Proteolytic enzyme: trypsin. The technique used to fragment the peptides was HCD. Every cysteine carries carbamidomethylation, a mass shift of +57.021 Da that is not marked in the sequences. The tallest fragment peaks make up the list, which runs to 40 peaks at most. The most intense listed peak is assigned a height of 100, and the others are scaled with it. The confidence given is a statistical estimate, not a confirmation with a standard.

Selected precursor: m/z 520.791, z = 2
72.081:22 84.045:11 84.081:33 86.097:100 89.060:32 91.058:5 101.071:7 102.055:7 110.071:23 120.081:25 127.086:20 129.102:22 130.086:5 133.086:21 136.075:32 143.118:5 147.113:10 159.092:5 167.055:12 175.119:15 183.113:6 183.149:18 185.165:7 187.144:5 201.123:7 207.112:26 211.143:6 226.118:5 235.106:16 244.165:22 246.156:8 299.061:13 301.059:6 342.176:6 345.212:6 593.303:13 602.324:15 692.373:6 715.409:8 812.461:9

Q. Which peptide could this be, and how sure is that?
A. LDPLNLEAR
Probability correct: 99%

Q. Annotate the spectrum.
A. immonium L/I 86.097, y5 602.324, y1 175.119, immonium E-H2O 84.045, y7 812.461, y6 715.409, y2 246.156, immonium E 102.055, a2 201.123

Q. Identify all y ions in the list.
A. y1, y2, y5, y6 and y7.

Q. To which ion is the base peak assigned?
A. Ion: immonium L/I. m/z: 86.097. Corresponds to the immonium ion of leucine or isoleucine.

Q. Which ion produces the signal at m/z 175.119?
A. mz=175.119; ion=y1; description=the last residue (R), charge 1+

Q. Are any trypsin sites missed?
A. No missed cleavages.